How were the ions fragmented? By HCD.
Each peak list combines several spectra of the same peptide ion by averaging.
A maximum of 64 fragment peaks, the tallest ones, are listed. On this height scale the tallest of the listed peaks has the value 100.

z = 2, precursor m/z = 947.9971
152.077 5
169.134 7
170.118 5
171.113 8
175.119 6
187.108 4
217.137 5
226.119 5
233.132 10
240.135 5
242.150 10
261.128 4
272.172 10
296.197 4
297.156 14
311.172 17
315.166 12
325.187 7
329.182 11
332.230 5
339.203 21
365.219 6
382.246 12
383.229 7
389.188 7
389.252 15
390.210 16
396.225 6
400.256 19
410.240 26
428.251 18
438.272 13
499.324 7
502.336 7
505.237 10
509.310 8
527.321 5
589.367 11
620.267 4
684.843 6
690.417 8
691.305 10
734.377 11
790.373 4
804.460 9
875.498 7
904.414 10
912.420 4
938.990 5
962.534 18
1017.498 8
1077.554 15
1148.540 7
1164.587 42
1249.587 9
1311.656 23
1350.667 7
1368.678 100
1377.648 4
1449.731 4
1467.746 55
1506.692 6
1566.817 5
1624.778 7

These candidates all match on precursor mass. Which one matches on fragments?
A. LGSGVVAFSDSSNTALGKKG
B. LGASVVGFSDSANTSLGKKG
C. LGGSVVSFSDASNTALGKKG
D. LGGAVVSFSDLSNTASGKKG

B, LGASVVGFSDSANTSLGKKG.

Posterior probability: 99%
Interpreted peaks:
171.113 → b2+
187.108 → y2-NH3+
242.150 → b3+
311.172 → b4-H2O+
315.166 → internal GASV
329.182 → b4+
332.230 → y3+
389.252 → y4+
400.256 → a5+
410.240 → b5-H2O+
428.251 → b5+
499.324 → a6+
502.336 → y5+
509.310 → b6-H2O+
527.321 → b6+
589.367 → y6+
684.843 → y14++
690.417 → y7+
734.377 → y15++
804.460 → y8+
875.498 → y9+
938.990 → prec-H2O++
962.534 → y10+
1077.554 → y11+
1164.587 → y12+
1311.656 → y13+
1350.667 → y14-H2O+
1368.678 → y14+
1449.731 → y15-H2O+
1467.746 → y15+
1566.817 → y16+